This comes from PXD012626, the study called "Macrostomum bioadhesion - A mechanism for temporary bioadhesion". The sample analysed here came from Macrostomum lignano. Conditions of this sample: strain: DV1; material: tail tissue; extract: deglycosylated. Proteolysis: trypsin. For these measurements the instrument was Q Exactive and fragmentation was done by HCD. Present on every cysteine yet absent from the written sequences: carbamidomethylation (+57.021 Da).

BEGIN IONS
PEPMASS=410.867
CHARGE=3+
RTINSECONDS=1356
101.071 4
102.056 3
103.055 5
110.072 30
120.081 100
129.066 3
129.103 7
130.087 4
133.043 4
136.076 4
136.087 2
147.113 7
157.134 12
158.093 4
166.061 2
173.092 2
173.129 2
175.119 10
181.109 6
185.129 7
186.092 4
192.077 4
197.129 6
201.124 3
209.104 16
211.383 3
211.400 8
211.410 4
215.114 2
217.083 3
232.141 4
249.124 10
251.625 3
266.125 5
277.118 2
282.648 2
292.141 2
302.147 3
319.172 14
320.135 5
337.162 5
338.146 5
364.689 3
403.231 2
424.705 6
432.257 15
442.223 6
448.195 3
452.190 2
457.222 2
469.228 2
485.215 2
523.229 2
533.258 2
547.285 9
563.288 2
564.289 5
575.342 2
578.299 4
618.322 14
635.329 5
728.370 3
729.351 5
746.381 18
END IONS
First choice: FEAHQADLSGR
Reliability: high
Formula: C52H79N17O18; Monoisotopic mass: 1229.5789 Da; Matched intensity: 71%; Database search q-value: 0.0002; Neutral mass: 1229.579 Da; Order not shown by the fragments: F1-E2
Marked peaks:
* 120.081 = immonium F
* 110.072 = immonium H
* 746.381 = y7
* 209.104 = int(AH)
* 432.257 = y4
* 319.172 = y3
* 618.322 = y6
* 249.124 = a2
* 175.119 = y1
* 547.285 = y5
* 442.223 = y8²⁺
* 181.109 = int(AH-CO)
* 729.351 = y7-NH3
* 320.135 = int(EAH-H2O)
* 338.146 = int(EAH)
* 266.125 = int(HQ)
* 337.162 = int(AHQ)
* 158.093 = y1-NH3
* 101.071 = immonium Q
* 232.141 = y2
* 728.370 = y7-H2O
* 102.056 = immonium E
* 364.689 = y7-H2O²⁺
* 201.124 = int(LS)
* 302.147 = y3-NH3
* 277.118 = b2
* 452.190 = int(HQAD)
* 533.258 = y10-H2O²⁺
* 215.114 = y2-NH3
* 485.215 = b4
* 173.129 = int(LS-CO)
* 469.228 = y9-NH3²⁺
* 457.222 = a4